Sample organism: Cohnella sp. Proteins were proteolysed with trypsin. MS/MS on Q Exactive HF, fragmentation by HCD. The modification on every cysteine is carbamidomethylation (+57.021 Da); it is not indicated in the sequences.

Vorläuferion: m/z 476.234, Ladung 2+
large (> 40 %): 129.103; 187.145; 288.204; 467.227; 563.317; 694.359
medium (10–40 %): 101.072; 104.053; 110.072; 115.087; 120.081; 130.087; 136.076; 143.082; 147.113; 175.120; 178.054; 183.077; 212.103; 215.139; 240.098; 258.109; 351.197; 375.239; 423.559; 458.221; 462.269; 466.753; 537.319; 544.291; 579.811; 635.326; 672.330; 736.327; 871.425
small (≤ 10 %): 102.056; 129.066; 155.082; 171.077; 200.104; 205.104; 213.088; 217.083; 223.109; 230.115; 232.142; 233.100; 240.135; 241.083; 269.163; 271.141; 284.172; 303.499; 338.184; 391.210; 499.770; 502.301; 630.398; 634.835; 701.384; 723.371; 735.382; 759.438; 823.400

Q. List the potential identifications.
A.
1) QEMTSSLR, 99%

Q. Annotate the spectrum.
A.
- a1, 101.072
- imm. E, 102.056
- imm. M, 104.053
- y1, 175.120
- a2, 230.115
- b2-H2O, 240.098
- b2-NH3, 241.083
- b2, 258.109
- y2, 288.204
- y3, 375.239
- y4, 462.269
- p-H2O++, 467.227
- y5, 563.317
- y6, 694.359
- y7, 823.400
Probable second peptide in the scan: AAQAAEQEKVDLR/3 at m/z 476.92, with b2 143.082, b3 271.141, y4 502.301, y5 630.398, y6 759.438